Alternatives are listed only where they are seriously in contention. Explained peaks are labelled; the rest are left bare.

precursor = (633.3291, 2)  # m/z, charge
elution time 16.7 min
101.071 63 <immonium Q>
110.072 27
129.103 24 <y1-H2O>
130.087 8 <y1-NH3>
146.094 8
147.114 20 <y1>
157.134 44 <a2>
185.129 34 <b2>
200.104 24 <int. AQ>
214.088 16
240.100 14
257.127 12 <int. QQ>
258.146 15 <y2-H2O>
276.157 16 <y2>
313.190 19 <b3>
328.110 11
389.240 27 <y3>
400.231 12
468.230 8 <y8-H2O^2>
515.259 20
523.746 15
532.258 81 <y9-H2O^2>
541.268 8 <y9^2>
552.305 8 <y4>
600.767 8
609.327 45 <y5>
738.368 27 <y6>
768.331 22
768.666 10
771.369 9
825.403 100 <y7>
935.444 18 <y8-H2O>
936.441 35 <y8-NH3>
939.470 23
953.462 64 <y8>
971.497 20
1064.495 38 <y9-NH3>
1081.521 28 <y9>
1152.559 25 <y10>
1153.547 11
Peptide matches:
- LAQQSEGYLEK [probable]
PTMs: none
Chemical formula: C55H88N14O20
Calculated mass: 1264.6299 Da
Intensity explained: 78%
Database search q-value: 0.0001
From protein: DNA phosphorothioation-dependent restriction protein DptH (SAMN02745219_01086, A0A1M6E0T0)
Protein positions: 1162-1172

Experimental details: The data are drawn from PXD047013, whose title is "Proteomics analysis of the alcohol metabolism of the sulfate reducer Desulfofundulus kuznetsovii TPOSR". Source organism: Desulfofundulus sp. TPOSR. The enzyme used for digestion was trypsin. Instrument: Orbitrap Exploris 480, HCD.